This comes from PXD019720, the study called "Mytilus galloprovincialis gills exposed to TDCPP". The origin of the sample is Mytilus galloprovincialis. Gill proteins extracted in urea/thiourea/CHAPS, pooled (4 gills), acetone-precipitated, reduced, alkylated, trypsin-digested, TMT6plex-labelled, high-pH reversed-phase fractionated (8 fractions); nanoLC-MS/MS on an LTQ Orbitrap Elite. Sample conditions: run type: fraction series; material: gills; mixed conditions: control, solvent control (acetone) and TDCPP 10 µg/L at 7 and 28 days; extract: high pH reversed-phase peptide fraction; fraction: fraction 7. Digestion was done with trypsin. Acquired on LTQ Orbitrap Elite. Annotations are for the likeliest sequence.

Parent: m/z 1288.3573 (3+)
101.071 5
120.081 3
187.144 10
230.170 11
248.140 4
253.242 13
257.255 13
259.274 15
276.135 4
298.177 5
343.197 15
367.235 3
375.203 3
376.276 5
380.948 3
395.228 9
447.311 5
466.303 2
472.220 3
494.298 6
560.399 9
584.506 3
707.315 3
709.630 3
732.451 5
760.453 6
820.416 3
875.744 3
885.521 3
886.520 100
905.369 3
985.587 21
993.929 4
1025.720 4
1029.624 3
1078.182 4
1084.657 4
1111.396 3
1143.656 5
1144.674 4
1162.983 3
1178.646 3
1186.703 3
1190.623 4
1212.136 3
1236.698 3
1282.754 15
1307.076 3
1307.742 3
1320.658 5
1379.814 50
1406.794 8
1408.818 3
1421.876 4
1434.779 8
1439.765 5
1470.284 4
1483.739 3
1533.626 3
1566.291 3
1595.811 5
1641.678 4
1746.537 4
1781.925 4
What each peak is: 101.071 -> immonium Q, 120.081 -> immonium F, 187.144 -> a2, 230.170 -> whole tag, 248.140 -> int. QF-CO, 276.135 -> int. QF, 298.177 -> int. PTV, 343.197 -> b3, 375.203 -> int. QFV, 376.276 -> y1, 395.228 -> int. PPTV, 447.311 -> y2, 494.298 -> int. PPTVV, 560.399 -> y3, 732.451 -> y5, 760.453 -> int. PTGFK(tmt), 886.520 -> y7, 985.587 -> y8, 1084.657 -> y9, 1282.754 -> y11, 1379.814 -> y12, 1439.765 -> b23²⁺, 1566.291 -> b26²⁺
Ranked matches: {"TIQFVDWC(cam)PTGFK(tmt)VGINYQPPTVVPGGDLAK(tmt)": 0.90}
Elemental formula: C174[13C]8H278N40[15N]2O48S; Calculated monoisotopic mass: 3862.0533 Da; Share of listed intensity explained: 63%; Bond coverage: 10 of 30; Neutral mass: 3862.050 Da; Residues whose order the peaks leave open: T1-Q3, F4-Q19, P21-T22, P25-G26, G27-D28